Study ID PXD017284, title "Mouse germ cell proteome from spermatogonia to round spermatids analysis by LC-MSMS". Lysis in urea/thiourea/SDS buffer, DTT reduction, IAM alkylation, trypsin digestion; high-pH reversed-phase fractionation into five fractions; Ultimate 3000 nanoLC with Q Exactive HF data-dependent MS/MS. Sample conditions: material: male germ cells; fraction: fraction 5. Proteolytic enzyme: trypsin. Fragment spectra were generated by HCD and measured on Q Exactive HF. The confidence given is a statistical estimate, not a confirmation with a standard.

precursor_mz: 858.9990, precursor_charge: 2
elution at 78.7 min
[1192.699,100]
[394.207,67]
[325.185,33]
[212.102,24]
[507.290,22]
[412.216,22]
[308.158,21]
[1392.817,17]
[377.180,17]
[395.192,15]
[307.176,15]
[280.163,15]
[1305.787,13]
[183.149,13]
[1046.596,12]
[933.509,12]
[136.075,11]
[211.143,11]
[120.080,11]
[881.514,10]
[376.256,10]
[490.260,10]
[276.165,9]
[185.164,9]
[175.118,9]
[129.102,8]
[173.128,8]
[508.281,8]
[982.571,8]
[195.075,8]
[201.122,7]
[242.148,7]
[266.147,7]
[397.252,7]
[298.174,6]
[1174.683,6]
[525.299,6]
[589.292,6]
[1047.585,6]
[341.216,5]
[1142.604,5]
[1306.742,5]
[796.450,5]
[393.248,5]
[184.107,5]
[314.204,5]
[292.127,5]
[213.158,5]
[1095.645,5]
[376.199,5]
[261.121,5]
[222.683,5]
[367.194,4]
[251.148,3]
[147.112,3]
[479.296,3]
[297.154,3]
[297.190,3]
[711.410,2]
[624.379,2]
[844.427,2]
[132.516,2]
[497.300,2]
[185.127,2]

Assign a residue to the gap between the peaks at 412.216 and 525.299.
Difference 113.083, in line with leucine or isoleucine (L/I) (residue mass 113.084).

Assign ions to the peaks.
129.102 = y1-H2O | 147.112 = y1 | 173.128 = internal LS-CO | 183.149 = internal PL-CO | 184.107 = a2 | 195.075 = b2-NH3 | 201.122 = internal LS | 211.143 = internal PL | 212.102 = b2 | 251.148 = internal LH | 280.163 = internal PLS-H2O | 297.190 = a3 | 298.174 = internal PLS | 307.176 = b3-H2O | 308.158 = b3-NH3 | 314.204 = internal LSL | 325.185 = b3 | 394.207 = b4-H2O | 395.192 = b4-NH3 | 397.252 = y3 | 412.216 = b4 | 507.290 = b5-H2O | 525.299 = b5 | 624.379 = y5 | 711.410 = y6 | 881.514 = y8 | 982.571 = y9 | 1095.645 = y10 | 1174.683 = y11-H2O | 1192.699 = y11 | 1305.787 = y12 | 1392.817 = y13

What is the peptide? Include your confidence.
NPLSLPLTGLSNLHLK, 0.99

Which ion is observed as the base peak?
That's y11 at m/z 1192.699, in other words the last 11 residues (PLTGLSNLHLK), charge 1+.

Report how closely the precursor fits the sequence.
Using the theoretical m/z of 859.0040, one obtains an error of -5.8 ppm.